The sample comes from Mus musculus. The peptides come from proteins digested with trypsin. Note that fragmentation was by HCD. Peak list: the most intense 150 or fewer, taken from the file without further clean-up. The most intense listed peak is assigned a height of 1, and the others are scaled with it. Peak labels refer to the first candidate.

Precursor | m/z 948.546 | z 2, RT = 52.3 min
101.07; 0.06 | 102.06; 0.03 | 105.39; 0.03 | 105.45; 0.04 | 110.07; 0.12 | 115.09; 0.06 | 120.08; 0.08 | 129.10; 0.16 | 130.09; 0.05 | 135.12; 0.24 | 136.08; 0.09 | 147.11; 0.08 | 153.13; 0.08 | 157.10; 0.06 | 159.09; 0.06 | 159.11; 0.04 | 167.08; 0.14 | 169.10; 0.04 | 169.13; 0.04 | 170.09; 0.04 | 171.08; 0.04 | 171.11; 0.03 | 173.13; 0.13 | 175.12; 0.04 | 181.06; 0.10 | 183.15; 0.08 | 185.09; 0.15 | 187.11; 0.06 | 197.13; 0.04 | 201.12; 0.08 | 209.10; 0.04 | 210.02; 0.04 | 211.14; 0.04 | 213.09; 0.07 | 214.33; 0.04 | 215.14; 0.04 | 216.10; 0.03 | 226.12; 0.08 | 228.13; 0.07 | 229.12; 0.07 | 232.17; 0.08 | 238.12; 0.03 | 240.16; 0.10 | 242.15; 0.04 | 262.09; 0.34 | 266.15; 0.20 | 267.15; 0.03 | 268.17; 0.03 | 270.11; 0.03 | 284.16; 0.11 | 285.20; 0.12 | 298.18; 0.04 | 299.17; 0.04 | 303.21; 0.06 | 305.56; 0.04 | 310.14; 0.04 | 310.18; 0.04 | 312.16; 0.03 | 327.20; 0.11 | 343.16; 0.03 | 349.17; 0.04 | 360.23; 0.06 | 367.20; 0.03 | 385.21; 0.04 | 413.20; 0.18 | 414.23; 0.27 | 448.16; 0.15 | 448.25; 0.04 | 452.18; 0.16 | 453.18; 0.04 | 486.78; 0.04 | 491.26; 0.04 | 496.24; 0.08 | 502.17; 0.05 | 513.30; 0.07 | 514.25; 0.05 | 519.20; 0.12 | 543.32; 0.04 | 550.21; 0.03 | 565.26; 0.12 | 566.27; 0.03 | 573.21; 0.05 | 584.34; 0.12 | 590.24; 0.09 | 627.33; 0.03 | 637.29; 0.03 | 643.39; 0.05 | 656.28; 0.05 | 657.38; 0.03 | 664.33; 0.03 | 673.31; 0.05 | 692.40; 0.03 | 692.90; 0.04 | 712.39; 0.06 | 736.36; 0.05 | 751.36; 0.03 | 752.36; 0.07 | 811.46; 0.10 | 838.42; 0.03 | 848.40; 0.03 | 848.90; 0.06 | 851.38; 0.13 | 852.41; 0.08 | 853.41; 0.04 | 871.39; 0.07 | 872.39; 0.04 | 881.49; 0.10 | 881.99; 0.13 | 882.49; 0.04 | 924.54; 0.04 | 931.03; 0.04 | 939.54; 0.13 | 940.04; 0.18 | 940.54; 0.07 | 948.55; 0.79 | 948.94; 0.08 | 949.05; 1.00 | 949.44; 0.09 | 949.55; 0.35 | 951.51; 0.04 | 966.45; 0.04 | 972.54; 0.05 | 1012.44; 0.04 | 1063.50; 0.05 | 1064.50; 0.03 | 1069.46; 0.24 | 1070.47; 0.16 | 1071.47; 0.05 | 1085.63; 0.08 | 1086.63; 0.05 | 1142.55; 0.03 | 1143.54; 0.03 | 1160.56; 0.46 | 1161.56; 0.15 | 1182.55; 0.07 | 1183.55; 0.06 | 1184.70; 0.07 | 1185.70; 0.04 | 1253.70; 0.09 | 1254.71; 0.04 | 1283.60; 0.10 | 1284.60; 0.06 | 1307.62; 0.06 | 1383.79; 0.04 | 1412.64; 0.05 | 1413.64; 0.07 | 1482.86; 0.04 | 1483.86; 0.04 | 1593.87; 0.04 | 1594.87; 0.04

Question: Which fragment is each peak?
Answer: 101.07 Imm-Q, 102.06 Imm-E, 135.12 y1-H2O, 153.13 y1, 226.12 int. PAG, 232.17 b2, 240.16 y2, 266.15 int. PSV-H2O, 267.15 int. PSV-H2O iso1, 284.16 int. PSV, 285.20 b3-H2O, 299.17 int. VQA, 303.21 b3, 327.20 y3, 360.23 b4, 414.23 y4, 486.78 b10^2, 513.30 y5, 543.32 b11^2, 584.34 y6, 643.39 b7, 692.40 b14^2, 692.90 b14^2 iso1, 712.39 y7, 811.46 y8, 881.49 y18^2, 881.99 y18^2 iso1, 882.49 y18^2 iso2, 924.54 y9, 939.54 precursor-H2O^2, 940.04 precursor-NH3^2, 940.54 precursor-NH3^2 iso1, 948.55 precursor^2, 949.05 precursor^2 iso1, 949.55 precursor^2 iso2, 972.54 b10, 1085.63 b11, 1086.63 b11 iso1, 1184.70 b12, 1185.70 b12 iso1, 1253.70 y12, 1254.71 y12 iso1, 1383.79 b14, 1482.86 b15, 1483.86 b15 iso1, 1593.87 y16, 1594.87 y16 iso1

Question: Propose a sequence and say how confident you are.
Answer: K(+6.02)PAGPSVSELIVQAVSSSK(+6.02) 99%